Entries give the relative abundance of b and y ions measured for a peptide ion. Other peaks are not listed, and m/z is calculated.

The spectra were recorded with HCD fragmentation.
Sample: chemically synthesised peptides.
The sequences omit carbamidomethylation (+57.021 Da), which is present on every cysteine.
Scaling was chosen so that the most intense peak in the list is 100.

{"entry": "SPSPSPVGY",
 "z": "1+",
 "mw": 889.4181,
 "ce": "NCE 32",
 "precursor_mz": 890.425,
 "mz_array": [182.081,185.092,239.103,272.124,338.171,369.177,435.224,456.209,522.256,553.262,619.309,652.330,706.341,709.352,803.393],
 "intensity_array": [3,40,6,25,7,21,100,21,15,2,40,11,6,3,5],
 "label": ["y1","b2","y2","b3","y3","b4","y4","b5","y5","b6","y6","b7","y7","b8","y8"]}

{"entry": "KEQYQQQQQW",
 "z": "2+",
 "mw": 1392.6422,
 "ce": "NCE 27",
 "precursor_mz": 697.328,
 "mz_array": [205.097,258.145,333.156,339.166,386.203,403.196,461.214,467.225,531.254,549.267,589.273,595.283,677.325,717.331,805.384,845.390,933.442,1008.453,1061.501,1136.512,1189.560],
 "intensity_array": [59,9,46,3,36,11,11,27,50,40,9,43,58,10,62,6,83,6,100,3,49],
 "label": ["y1","b2","y2","b5++","b3","b6++","y3","b7++","b8++","b4","y4","b9++","b5","y5","b6","y6","b7","y7","b8","y8","b9"]}

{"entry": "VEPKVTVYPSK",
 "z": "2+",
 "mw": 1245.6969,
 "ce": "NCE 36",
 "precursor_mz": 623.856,
 "mz_array": [147.113,229.118,234.145,331.198,461.274,494.261,509.800,553.334,593.329,694.377,753.451,793.445,921.540,1018.593],
 "intensity_array": [25,22,22,100,11,36,34,2,10,38,3,52,16,25],
 "label": ["y1","b2","y2","y3","y8++","y4","y9++","b5","y5","y6","b7","y7","y8","y9"]}